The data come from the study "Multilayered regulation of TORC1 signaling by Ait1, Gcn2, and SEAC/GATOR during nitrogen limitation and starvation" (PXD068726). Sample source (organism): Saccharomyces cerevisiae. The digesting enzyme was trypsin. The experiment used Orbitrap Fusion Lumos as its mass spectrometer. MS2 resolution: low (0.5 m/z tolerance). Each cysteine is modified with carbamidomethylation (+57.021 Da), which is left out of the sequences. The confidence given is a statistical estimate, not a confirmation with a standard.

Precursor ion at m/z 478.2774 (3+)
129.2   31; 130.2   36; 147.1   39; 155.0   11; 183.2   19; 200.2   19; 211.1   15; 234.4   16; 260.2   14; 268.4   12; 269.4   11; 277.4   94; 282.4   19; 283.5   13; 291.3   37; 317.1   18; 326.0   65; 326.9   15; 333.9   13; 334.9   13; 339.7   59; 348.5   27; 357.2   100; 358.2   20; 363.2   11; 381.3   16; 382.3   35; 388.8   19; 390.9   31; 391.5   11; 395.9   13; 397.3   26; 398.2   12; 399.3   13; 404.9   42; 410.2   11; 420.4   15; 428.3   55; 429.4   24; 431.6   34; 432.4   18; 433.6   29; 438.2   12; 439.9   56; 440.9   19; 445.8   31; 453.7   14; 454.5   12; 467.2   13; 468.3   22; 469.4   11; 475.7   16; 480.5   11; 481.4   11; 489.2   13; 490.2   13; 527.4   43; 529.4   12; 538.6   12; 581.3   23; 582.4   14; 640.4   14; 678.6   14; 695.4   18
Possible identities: {"RKNS(ph)LNIVAPLK": 0.99}
Molecular formula: C60H110N19O19P
Theoretical neutral mass: 1431.7963 Da
Mass error: +9.8 ppm
Explained intensity: 39%
Backbone bonds with an ion: 7 of 11
Protein match: Transcriptional regulatory protein GAT1 (GAT1, P43574)
Protein positions: 396-407
Organism: Saccharomyces cerevisiae
Precursor neutral mass: 1431.810 Da
Annotated peaks:
357.2: y3
428.3: y4
527.4: y5
404.9: b7-H3PO4 2+
147.1: y1
291.3: b5-H3PO4 2+
445.8: parent-H3PO4 3+
129.2: a1 or y1-H2O
348.5: b6-H3PO4 2+
397.3: b6 2+
581.3: b5-H3PO4
468.3: b4-H3PO4
358.2: y3 isotope
200.2: b3 2+
695.4: b6-H3PO4
260.2: y2
640.4: y6
453.7: b7 2+
399.3: b3
538.6: b10-H3PO4 2+ or b9 2+